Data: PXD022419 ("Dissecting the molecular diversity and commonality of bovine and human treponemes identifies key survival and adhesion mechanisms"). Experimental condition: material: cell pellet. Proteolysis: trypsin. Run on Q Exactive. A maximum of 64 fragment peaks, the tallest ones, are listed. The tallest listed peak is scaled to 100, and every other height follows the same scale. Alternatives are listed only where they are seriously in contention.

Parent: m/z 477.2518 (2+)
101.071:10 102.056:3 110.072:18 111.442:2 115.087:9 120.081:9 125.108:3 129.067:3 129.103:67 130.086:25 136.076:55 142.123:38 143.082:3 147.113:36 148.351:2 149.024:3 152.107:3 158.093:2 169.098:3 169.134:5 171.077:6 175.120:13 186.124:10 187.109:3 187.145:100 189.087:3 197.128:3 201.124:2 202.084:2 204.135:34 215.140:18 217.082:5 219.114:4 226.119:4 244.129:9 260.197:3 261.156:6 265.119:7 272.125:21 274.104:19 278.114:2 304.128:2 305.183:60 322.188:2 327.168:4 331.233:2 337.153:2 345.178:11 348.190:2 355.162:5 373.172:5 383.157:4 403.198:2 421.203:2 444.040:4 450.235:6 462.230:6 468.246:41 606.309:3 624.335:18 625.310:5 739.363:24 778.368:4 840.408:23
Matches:
1. ITDGVYTGK (confidence 99%)
PTMs: none
Elemental formula: C42H68N10O15
Monoisotopic mass: 952.4866 Da
Error: +2.6 ppm
Share of listed intensity explained: 72%
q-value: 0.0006
Measured neutral mass: 952.489 Da
Matched peaks: 147.113 (y1) | 204.135 (y2) | 305.183 (y3) | 468.246 (y4) | 624.335 (y6) | 739.363 (y7) | 840.408 (y8) | 215.140 (b2) | 129.103 (y1-H2O) | 130.086 (y1-NH3) | 186.124 (y2-H2O) | 187.109 (y2-NH3) | 450.235 (y4-H2O) | 197.128 (b2-H2O) | 187.145 (a2) | 189.087 (TD-CO internal) | 217.082 (TD internal) | 265.119 (YT internal) | 272.125 (DGV internal) | 274.104 (TDG internal) | 373.172 (TDGV internal) | 136.076 (Y immonium)